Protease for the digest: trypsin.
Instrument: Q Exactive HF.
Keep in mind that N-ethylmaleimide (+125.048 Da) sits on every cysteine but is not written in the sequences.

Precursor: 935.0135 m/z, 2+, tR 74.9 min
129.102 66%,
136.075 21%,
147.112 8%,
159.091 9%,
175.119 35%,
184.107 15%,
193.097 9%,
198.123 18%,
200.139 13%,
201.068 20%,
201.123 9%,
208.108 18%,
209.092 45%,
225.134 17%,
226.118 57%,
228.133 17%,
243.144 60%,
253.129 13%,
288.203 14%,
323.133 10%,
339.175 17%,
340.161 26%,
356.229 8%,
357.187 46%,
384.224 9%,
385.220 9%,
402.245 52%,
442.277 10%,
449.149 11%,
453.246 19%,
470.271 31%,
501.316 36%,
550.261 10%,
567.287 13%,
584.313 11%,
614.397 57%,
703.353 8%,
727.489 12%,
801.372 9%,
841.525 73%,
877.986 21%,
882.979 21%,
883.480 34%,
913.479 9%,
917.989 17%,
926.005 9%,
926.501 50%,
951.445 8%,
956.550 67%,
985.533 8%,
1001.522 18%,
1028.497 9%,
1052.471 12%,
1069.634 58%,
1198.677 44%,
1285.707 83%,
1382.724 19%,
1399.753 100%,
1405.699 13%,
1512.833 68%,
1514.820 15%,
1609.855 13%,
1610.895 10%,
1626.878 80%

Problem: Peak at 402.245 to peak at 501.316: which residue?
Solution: Here the gap is 99.071, a match for valine (V) with its residue mass of 99.068.

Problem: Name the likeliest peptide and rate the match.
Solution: NKNLNSEIDNILVNLR
Estimated confidence: 0.99

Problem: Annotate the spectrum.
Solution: y1 at 175.119; NL-CO internal at 200.139; b2-H2O at 225.134; b2-NH3 at 226.118; NL internal at 228.133; b2 at 243.144; y2 at 288.203; b3-H2O at 339.175; b3-NH3 at 340.161; KNL internal at 356.229; b3 at 357.187; y3-NH3 at 385.220; y3 at 402.245; a4 at 442.277; b4-NH3 at 453.246; b4 at 470.271; y4 at 501.316; b5-NH3 at 567.287; b5 at 584.313; y5 at 614.397; y7 at 841.525; y15^2+ at 877.986; b8 at 913.479; p-H2O^2+ at 926.005; p-NH3^2+ at 926.501; y8 at 956.550; b9 at 1028.497; y9 at 1069.634; y10 at 1198.677; y11 at 1285.707; y12-NH3 at 1382.724; y12 at 1399.753; y13 at 1512.833; y14-NH3 at 1609.855; y14 at 1626.878

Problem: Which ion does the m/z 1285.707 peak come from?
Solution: mz=1285.707; ion=y11; description=the last 11 residues (SEIDNILVNLR), charge 1+

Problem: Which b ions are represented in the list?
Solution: b2, b3, b4, b5, b8 and b9.

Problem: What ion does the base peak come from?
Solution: The ion y12 gives the peak at m/z 1399.753; it corresponds to the last 12 residues (NSEIDNILVNLR), charge 1+.

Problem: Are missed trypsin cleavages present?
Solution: 1, on the C-terminal side of K2.